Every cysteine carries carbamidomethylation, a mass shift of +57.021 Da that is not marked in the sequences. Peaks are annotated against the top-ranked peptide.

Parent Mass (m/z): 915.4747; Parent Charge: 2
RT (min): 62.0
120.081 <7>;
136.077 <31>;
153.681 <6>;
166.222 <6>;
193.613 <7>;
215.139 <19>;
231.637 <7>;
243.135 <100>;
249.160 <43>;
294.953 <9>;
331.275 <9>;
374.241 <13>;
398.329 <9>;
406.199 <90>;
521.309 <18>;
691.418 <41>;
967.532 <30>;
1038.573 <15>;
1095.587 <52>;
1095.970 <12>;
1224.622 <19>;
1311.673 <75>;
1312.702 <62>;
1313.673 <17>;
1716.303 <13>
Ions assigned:
- 374.241: y3 +NLK
- 521.309: y4 +F
- 691.418: y6 +GL
- 967.532: y8 +FE
- 1038.573: y9 +A
- 1095.587: y10 +G
- 1224.622: y11 +E
- 1311.673: y12 +S
- 243.135: b2 +LE
- 406.199: b3 +Y
- 215.139: a2
- 120.081: imm F
- 136.077: imm Y
Possible identities:
- LEYISEGAFEGLFNLK, probability 0.99
Chemical formula: C86H128N18O26 | Precursor mass error: +5.5 ppm | Share of listed intensity explained: 72% | Backbone bonds with an ion: 10 of 15 | Protein: Leucine-rich repeat-containing protein 4 (LRRC4, Q9HBW1) | Residues: 184-199 | Protein's organism: Homo sapiens | Order not fixed by the main ion series: L1-E2, F9-E10, G11-L12, N14-K16

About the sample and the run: The sample is from Homo sapiens. Proteolysis was carried out with trypsin. Peptide fragmentation: HCD.